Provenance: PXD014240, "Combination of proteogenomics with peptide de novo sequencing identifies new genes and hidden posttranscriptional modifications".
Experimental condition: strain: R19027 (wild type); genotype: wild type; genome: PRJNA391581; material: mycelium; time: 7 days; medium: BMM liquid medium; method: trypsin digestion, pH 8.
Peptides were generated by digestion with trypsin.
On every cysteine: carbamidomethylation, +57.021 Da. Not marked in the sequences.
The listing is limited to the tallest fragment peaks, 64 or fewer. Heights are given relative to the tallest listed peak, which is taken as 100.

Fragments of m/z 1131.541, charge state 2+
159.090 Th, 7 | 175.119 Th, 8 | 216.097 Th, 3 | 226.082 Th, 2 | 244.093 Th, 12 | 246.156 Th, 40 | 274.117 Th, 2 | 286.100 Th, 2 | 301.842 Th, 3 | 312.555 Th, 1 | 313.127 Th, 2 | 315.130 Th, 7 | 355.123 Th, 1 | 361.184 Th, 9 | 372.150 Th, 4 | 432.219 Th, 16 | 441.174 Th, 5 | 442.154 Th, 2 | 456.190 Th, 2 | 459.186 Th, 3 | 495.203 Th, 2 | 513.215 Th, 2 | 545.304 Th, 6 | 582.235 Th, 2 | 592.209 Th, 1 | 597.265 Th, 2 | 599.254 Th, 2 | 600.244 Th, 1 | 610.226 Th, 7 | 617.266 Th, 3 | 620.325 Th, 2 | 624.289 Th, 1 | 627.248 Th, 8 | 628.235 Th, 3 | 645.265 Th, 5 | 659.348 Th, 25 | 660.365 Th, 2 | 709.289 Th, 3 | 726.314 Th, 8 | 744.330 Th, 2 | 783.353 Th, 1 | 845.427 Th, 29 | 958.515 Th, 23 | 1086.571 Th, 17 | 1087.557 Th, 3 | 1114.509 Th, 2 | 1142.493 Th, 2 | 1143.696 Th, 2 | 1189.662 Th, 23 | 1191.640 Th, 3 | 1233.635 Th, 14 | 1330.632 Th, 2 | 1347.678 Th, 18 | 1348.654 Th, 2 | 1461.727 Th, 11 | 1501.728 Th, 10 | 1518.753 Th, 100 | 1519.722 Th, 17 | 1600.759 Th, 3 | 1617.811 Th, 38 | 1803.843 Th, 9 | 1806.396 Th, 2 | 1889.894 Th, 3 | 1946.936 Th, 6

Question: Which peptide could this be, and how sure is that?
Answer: NEAGSWVGNNFQLWNIADAR
Estimated confidence: firm
Alternatives: n/a

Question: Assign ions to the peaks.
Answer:
175.12,y(1)
246.16,y(2)
361.18,y(3)
432.22,y(4)
545.30,y(5)
659.35,y(6)
845.43,y(7)
958.52,y(8)
1086.57,y(9)
1233.64,y(10)
1347.68,y(11)
1461.73,y(12)
1518.75,y(13)
1617.81,y(14)
244.09,b(2)
315.13,b(3)
372.15,b(4)
459.19,b(5)
645.27,b(6)
744.33,b(7)
1501.73,y(13)-NH3
226.08,b(2)-H2O
355.12,b(4)-NH3
441.17,b(5)-H2O
442.15,b(5)-NH3
627.25,b(6)-H2O
628.24,b(6)-NH3
726.31,b(7)-H2O
216.10,a(2)
617.27,a(6)
274.12,internal SW
159.09,immonium W

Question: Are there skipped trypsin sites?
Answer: No missed sites.

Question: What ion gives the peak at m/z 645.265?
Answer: The identity of the m/z 645.265 peak is b(6): the first 6 residues (NEAGSW), charge 1+.

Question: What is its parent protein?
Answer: Uncharacterized protein (SMACR_07767, A0A8S8ZJ65), residues 156 to 175.